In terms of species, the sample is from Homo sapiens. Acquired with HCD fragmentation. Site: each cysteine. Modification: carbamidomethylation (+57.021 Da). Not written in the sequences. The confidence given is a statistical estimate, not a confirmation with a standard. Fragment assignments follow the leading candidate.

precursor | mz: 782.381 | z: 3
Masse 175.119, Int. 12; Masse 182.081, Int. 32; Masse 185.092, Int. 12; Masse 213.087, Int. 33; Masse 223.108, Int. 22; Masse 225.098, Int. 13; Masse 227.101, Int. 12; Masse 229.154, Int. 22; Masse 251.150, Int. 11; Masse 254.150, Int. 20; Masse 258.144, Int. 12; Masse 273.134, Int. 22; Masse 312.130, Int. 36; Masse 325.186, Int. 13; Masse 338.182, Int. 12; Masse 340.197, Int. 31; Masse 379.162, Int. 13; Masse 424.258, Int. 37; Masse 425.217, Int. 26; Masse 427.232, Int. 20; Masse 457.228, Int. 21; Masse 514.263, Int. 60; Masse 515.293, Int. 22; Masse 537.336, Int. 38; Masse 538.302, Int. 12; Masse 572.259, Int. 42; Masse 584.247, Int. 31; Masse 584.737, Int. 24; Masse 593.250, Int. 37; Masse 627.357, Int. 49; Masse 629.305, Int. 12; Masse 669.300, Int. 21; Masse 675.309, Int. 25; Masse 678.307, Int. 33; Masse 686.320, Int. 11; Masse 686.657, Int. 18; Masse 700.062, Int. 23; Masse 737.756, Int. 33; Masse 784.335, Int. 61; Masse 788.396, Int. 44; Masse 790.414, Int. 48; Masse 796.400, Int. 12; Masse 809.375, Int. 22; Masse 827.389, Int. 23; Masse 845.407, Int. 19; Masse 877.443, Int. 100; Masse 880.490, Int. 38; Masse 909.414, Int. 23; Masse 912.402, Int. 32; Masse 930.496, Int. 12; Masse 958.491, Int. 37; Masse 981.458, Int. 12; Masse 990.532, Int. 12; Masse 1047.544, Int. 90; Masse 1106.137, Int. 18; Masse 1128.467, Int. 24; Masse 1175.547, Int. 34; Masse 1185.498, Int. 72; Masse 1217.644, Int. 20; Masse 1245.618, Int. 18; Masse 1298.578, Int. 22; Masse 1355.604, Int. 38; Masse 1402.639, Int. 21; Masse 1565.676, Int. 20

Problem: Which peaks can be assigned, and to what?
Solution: 877.443 y8; 1047.544 y10; 1185.498 b10; 784.335 b6; 514.263 y5; 627.357 y6; 790.414 y7; 572.259 b4; 1355.604 b12; 593.250 b10²⁺; 312.130 int SSH; 678.307 b12²⁺; 213.087 int DP; 912.402 b7; 340.197 y3; 584.247 b10-H2O²⁺; 425.217 int LSSH; 1128.467 b9; 584.737 b10-NH3²⁺; 1298.578 b11; 273.134 a2; 457.228 b3; 669.300 b5; 427.232 y4; 1217.644 y12; 225.098 int SH; 990.532 y9; 258.144 int GLS; 185.092 int DP-CO; 338.182 int SHI; 251.150 int HI

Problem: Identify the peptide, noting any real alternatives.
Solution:
* NWRDPDQTDGLGLSYLSSHIA (very strong, 99%)

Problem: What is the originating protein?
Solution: Gelsolin (GSN, P06396), residues 395 to 415.

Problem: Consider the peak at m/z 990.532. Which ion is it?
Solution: m/z 990.532 is due to y9, that is, the last 9 residues (LSYLSSHIA), charge 1+.

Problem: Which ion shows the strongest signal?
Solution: m/z: 877.443 | Ion: y8 | Description: the last 8 residues (SYLSSHIA), charge 1+

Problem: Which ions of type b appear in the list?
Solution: b3, b4, b5, b6, b7, b9, b10, b11 and b12.